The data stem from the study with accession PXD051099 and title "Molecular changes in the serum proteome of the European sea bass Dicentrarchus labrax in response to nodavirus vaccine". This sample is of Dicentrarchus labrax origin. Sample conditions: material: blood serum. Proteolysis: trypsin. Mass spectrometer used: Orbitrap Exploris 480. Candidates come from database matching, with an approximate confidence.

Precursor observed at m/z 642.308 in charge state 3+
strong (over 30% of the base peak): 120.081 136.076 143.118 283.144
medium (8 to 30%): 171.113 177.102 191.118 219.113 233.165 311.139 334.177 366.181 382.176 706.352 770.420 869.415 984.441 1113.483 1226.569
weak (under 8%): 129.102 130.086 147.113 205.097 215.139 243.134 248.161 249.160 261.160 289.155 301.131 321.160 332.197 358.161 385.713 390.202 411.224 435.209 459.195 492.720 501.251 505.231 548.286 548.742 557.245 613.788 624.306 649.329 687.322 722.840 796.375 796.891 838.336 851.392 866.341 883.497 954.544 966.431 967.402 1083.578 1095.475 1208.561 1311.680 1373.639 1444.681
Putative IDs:
1. GIYFAFLEDYGTHYTK - near certain
Mods: none | Formula: C93H125N19O26 | Explained intensity: 89% | Protein: Complement component C9 (A0A8C4F532) | Protein positions: 385-400 | Species: Dicentrarchus labrax | Precursor neutral mass: 1923.902 Da
Matched peaks: 120.081 (immonium F), 129.102 (y_1-H2O), 130.086 (y_1-NH3), 136.076 (immonium Y), 143.118 (a_2), 147.113 (y_1), 171.113 (b_2), 191.118 (internal FA-CO), 215.139 (internal LE-CO), 219.113 (internal FA), 233.165 (internal FL-CO), 243.134 (internal LE), 248.161 (y_2), 261.160 (internal FL), 283.144 (internal YF-CO), 301.131 (internal HY), 311.139 (internal YF), 332.197 (internal AFL), 334.177 (b_3), 358.161 (internal LED), 366.181 (internal FAF), 382.176 (internal YFA), 390.202 (internal FLE), 411.224 (y_3), 435.209 (y_7 2+), 459.195 (internal YGTH), 492.720 (y_8 2+), 505.231 (internal FLED), 548.286 (y_4), 557.245 (y_9 2+), 613.788 (y_10 2+), 649.329 (y_5), 687.322 (y_11 2+), 706.352 (y_6), 722.840 (y_12 2+), 796.375 (y_13 2+), 869.415 (y_7), 966.431 (y_8-H2O), 984.441 (y_8), 1095.475 (y_9-H2O), 1113.483 (y_9), 1208.561 (y_10-H2O), 1226.569 (y_10), 1373.639 (y_11), 1444.681 (y_12)